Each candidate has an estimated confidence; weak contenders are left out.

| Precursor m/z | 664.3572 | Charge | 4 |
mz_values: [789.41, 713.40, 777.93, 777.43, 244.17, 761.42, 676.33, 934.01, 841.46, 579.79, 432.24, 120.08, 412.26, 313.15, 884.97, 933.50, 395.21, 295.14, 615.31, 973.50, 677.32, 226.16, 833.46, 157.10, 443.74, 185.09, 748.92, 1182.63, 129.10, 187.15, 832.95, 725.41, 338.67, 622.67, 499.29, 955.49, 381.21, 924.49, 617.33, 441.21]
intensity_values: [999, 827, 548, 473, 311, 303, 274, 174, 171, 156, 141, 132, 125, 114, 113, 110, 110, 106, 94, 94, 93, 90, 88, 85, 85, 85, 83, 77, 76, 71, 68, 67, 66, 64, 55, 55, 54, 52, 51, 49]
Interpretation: AGFRPM(ox)LPSQGAPQRPLSTFSPAPK
Confidence: high
Calculated mass: 2653.3799 Da
Mass error: +7.5 ppm
Matched intensity: 94%
Cleavages seen: 11 of 24
Protein match: Transcription factor 19 (TCF19, Q9Y242)
Order not fixed by the main ion series: A1-R4, P5-M6, P13-F20, P22-A23, P24-K25
Assigned peaks:
120.08 imm. F
129.10 y1-H2O
157.10 internal PS-CO
185.09 internal PS
226.16 y2-H2O
244.17 y2
295.14 internal PSQ-H2O
313.15 internal PSQ
338.67 b6++
395.21 b7++
412.26 y4
432.24 b4
441.21 internal PSQGA
443.74 b8++
499.29 y5
579.79 b11++
615.31 b12++
622.67 y18+++
676.33 b6
713.40 y13++
748.92 y14++
761.42 a7
777.43 y15++
777.93 y15++ iso1
789.41 b7
832.95 y16-NH3++
833.46 y16-NH3++ iso1
841.46 y16++
884.97 y17++
924.49 y18-H2O++
933.50 y18++
934.01 y18++ iso1
955.49 b9-H2O
973.50 b9

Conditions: Sample organism: Homo sapiens. Fragmented using HCD.